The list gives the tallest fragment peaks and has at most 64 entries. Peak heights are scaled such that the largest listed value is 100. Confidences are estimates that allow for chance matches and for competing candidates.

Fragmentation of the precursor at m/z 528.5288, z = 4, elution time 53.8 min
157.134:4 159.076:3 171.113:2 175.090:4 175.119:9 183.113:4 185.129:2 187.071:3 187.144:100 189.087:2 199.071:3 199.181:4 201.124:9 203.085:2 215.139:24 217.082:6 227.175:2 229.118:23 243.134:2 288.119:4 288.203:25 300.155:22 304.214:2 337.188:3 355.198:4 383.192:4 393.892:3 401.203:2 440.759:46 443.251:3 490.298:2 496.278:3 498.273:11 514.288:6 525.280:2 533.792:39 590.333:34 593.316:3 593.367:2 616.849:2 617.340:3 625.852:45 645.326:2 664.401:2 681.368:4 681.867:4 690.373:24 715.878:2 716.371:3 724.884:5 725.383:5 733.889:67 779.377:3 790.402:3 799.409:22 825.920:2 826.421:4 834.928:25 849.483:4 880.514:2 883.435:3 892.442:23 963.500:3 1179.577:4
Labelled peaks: int(AL-CO) = 157.13 | int(DA-CO) = 159.08 | int(AM-CO) = 175.09 | y1+ = 175.12 | int(AL) = 185.13 | int(DA) = 187.07 | a2+ = 187.14 | int(SE-CO) = 189.09 | int(SE-H2O) = 199.07 | int(IL-CO) = 199.18 | int(LD-CO) = 201.12 | int(AM) = 203.09 | b2+ = 215.14 | int(SE) = 217.08 | int(IL) = 227.18 | int(LD) = 229.12 | int(IE) = 243.13 | int(SEA) = 288.12 | y2+ = 288.20 | int(LDA) = 300.16 | y10+++ = 393.89 | int(SEAL) = 401.20 | y7++ = 440.76 | b4+ = 443.25 | b5-H2O+ = 496.28 | y8++ = 498.27 | b5+ = 514.29 | y9-NH3++ = 525.28 | y9++ = 533.79 | y10++ = 590.33 | y11-H2O++ = 616.85 | y11-NH3++ = 617.34 | y11++ = 625.85 | b6+ = 645.33 | y12-H2O++ = 681.37 | y12-NH3++ = 681.87 | y12++ = 690.37 | y13-H2O++ = 724.88 | y13-NH3++ = 725.38 | y13++ = 733.89 | y14-H2O++ = 790.40 | y14++ = 799.41 | y15-H2O++ = 825.92 | y15-NH3++ = 826.42 | y15++ = 834.93 | y7+ = 880.51 | y16-H2O++ = 883.44 | y16++ = 892.44
Candidate sequences:
  TILDAMSEALADGHRIEIR (very strong, 99%)
Modified residues: none | Intensity explained: 93% | Source protein: Integration host factor subunit beta (ihfB, Q0KDH5) | Position in protein: 28-46 | Species: Cupriavidus necator | Neutral mass: 2110.086 Da | Order taken from the database: T1-I2, G13-E17

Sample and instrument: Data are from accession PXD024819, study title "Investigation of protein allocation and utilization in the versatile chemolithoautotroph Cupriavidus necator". The material is from Cupriavidus necator H16. Conditions of this sample: strain: H16 (DSM 428); genome: GCA_000009285.2; material: whole cells; setting: chemostat steady state; medium: minimal medium, ammonium limitation (fructose carbon source); dilution rate: 0.20 per hour. Enzyme: trypsin. Fragmentation: HCD; instrument: Q Exactive HF.